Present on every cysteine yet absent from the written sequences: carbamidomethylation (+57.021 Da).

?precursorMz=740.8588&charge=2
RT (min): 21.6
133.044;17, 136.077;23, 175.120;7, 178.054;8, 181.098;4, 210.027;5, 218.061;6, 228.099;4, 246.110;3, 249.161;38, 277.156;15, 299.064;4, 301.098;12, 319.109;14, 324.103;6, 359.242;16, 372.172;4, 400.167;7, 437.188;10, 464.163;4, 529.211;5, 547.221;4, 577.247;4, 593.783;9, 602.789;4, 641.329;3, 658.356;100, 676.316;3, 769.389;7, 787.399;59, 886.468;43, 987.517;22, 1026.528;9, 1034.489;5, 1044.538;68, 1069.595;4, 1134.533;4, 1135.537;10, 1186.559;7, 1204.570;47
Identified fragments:
175.120 → y1 +R
359.242 → y3 +AL
658.356 → y6 +PSD
787.399 → y7 +E
886.468 → y8 +V
987.517 → y9 +T
1044.538 → y10 +G
1204.570 → y11 +C
602.789 → y11++
277.156 → b2 +LY
437.188 → b3 +C
641.329 → y6-NH3
769.389 → y7-H2O
1026.528 → y10-H2O
1186.559 → y11-H2O
593.783 → y11-H2O++
577.247 → b5-H2O
676.316 → b6-H2O
249.161 → a2
218.061 → internal CG
301.098 → internal CGT-H2O
319.109 → internal CGT
324.103 → internal YC
133.044 → imm. C(cam)
136.077 → imm. Y
Peptide call: LYCGTVEPSDALR
Chance of being right: 99%
Elemental formula: C63H101N17O22S
Theoretical neutral mass: 1479.7028 Da
Error: +0.2 ppm
Bond coverage: 8 of 12
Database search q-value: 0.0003
Protein match: Pre-heme d1 synthase (moaA, Q1Q045)
Position in protein: 7-19
Neutral mass: 1479.703 Da
Residues whose order the peaks leave open: L1-Y2, P8-D10, A11-L12

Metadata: Organism: Candidatus Kuenenia stuttgartensis. Experimental condition: run type: fraction series; strain: CSTR1; material: cell extract; extract: size exclusion fraction F3 (0.5 mL); fraction: F3. Peptides were produced with trypsin as the protease. The measurements used Orbitrap Fusion as the mass spectrometer and HCD for fragmentation.